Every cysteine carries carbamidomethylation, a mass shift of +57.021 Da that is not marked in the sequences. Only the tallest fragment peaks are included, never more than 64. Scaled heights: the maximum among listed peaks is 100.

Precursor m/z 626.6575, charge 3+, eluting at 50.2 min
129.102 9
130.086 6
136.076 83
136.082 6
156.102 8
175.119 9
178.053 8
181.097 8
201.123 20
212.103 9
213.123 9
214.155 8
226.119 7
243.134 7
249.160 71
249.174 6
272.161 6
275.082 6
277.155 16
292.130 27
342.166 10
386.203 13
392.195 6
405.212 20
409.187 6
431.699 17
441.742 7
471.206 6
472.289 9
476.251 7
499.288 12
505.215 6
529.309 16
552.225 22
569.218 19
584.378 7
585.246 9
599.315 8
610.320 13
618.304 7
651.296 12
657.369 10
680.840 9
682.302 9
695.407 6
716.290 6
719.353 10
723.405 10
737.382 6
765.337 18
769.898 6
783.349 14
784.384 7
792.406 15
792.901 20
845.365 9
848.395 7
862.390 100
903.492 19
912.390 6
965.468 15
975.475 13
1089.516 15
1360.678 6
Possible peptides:
  IYQIAK(lac)NLPNVCNMK | 70%
  something unlisted | 30%
Measured neutral mass: 1876.951 Da
Fragment ions: 862.390: y7, 136.076: imm Y, 249.160: a2, 292.130: internal YQ, 552.225: y4, 792.901: y13-NH3(2+), 405.212: b3, 903.492: b7, 765.337: y6, 431.699: y7(2+), 277.155: b2, 1089.516: y9, 975.475: y8, 386.203: internal AK(lac)N, 651.296: y5, 499.288: internal IAK(lac)N, 680.840: y11(2+), 585.246: internal PNVCN, 129.102: y1-H2O, 845.365: y7-NH3, 212.103: internal PN, 476.251: internal YQIA, 130.086: y1-NH3, 275.082: internal CN, 737.382: y12(2+), 392.195: y3, 1360.678: y11, 272.161: internal AK(lac)

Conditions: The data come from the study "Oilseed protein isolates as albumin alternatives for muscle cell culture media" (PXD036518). Conditions of this sample: organism: Brassica napus; material: rapeseed protein isolate; extract: alkaline extraction, acid precipitation, soluble at pH 7.2, ultrafiltration 3 kDa. Digestion of the proteins employed trypsin. Mass spectrometer: Orbitrap Exploris 480. Fragmentation method: HCD.